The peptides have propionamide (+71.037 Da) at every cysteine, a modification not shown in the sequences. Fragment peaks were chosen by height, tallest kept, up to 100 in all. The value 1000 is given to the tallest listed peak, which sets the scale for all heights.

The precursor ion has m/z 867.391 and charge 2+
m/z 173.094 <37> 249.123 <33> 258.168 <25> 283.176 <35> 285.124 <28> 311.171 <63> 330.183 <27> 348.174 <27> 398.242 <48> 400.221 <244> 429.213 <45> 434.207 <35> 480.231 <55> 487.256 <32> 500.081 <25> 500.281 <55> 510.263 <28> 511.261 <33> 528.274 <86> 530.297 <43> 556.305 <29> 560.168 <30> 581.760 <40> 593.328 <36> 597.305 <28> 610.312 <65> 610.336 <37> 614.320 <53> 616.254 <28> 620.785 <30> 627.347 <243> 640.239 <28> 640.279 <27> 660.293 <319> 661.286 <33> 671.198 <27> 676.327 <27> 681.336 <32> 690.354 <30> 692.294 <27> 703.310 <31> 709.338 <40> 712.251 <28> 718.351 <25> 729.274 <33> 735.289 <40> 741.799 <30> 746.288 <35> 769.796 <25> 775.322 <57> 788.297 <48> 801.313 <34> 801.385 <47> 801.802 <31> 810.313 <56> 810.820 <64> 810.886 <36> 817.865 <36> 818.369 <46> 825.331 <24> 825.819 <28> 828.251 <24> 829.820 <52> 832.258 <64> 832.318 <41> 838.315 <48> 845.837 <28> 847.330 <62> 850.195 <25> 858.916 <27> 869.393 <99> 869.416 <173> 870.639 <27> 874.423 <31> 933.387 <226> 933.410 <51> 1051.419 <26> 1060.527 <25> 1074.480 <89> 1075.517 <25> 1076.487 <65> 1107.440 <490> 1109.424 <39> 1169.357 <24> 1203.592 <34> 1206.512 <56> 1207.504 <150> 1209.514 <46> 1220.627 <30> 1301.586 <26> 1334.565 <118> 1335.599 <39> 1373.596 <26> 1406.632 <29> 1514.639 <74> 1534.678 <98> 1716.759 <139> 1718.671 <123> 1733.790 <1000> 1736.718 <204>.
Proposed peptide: VTQAQVCGTDPESGDR (confidence 99%)
Chemical formula: C68H112N22O29S
Monoisotopic mass: 1732.7686 Da
Explained intensity: 35%
Bonds covered: 9 of 15
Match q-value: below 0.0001
Taxon: Homo sapiens
Measured neutral mass: 1732.767 Da
Order not fixed by the main ion series: T2-Q3, G8-T9, P11-E12, S13-R16
Peak labels: b3-18 at 311.171; b4 at 400.221; int(TQAQ) at 429.213; y4 at 434.207; a5 at 500.281; b5-18 at 510.263; b5-17 at 511.261; b5 at 528.274; b6-17 at 610.312; b6 at 627.347; y6 at 660.293; y13^2 at 703.310; y7 at 775.322; b7 at 801.385; y15^2 at 817.865; y15^2 iso1 at 818.369; y9 at 933.387; b10 at 1074.480; y10 at 1107.440; y11 at 1206.512; y12 at 1334.565

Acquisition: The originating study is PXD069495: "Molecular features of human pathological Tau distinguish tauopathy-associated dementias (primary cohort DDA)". Source organism: Homo sapiens. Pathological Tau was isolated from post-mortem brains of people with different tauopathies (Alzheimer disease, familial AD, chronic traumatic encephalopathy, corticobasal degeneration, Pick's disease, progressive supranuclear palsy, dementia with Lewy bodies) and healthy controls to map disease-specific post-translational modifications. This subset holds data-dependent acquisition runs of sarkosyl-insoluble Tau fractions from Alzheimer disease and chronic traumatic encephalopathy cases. The sample: material: cerebral cortex; clinical group: chronic traumatic encephalopathy; extract: sarkosyl-insoluble fraction. The proteins underwent trypsin digestion. Data acquired on timsTOF Pro.